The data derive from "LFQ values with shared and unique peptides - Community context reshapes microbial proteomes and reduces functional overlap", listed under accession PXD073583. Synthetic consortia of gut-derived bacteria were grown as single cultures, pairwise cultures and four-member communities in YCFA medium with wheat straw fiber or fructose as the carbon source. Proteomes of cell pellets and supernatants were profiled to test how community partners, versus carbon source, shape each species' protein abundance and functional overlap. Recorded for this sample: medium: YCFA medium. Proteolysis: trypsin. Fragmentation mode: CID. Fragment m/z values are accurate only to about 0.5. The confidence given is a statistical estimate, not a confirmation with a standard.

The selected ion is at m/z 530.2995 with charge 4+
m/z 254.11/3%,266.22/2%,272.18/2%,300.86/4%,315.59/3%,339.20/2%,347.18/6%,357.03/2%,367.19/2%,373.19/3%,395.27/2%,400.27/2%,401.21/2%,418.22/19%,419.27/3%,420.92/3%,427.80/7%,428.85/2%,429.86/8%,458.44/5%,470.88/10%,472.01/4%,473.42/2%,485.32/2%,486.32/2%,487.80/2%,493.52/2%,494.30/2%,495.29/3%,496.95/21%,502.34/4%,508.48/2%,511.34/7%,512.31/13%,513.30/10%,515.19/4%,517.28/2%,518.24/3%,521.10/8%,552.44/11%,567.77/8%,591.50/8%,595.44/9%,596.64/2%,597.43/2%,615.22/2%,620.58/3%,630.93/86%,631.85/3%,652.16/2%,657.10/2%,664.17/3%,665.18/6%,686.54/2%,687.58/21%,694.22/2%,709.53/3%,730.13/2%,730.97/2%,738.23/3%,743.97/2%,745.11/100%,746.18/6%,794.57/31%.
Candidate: TKEPGSLHEPLALDVIASLK
Reliability: high
Formula: C95H160N24O30
Error: -2.0 ppm
Cleavages seen: 7 of 19
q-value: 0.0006
Source protein: Pyruvate:ferredoxin oxidoreductase (SAMN02745229_01393, A0A1M5XY24)
Protein positions: 330-349
Organism: Butyrivibrio fibrisolvens
Observed mass: 2117.169 Da
Order not fixed by the main ion series: T1-L11, S18-K20
Ions assigned: y3 347.18, y4 418.22, y8 2+ 429.86, b11 2+ 595.44, b12 2+ 630.93, b13 2+ 687.58, b14 2+ 745.11, b14 3+ 496.95, b15 2+ 794.57, b16 3+ 567.77, y4-H2O 400.27, y4 isotope 419.27